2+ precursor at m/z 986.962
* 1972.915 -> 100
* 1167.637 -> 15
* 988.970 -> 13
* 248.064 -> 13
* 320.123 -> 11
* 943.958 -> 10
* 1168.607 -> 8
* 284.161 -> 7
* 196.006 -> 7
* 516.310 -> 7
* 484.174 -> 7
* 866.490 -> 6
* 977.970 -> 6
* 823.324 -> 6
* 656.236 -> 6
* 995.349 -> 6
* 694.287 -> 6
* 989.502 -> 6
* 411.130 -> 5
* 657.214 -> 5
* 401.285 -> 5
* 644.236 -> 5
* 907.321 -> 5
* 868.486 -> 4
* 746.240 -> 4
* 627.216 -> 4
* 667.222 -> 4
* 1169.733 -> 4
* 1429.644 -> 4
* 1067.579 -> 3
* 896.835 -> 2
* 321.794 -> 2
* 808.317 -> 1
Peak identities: 248.064 = b2, 401.285 = y3, 411.130 = b3, 516.310 = y4, 907.321 = b7, 1167.637 = y10, 1972.915 = parent
First choice: SC(+57.02)YMTYTSLNVHDILR - 0.90
Mods: carbamidomethylation on C2 | Molecular formula: C85H133N23O27S2 | Theoretical neutral mass: 1971.9183 Da | Intensity explained: 51% | Cleavages seen: 6 of 15 | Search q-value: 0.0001 | From protein: tRNA uridine 5-carboxymethylaminomethyl modification enzyme MnmG (mnmG, A5FL86) | Observed mass: 1971.909 Da | Residues the ladder does not order: S1-C2, M4-Y6, S8-H12, I14-R16

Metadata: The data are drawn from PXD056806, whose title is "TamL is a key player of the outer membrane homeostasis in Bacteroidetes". Derived from Flavobacterium johnsoniae. The peptides come from proteins digested with trypsin. MS used: timsTOF Pro.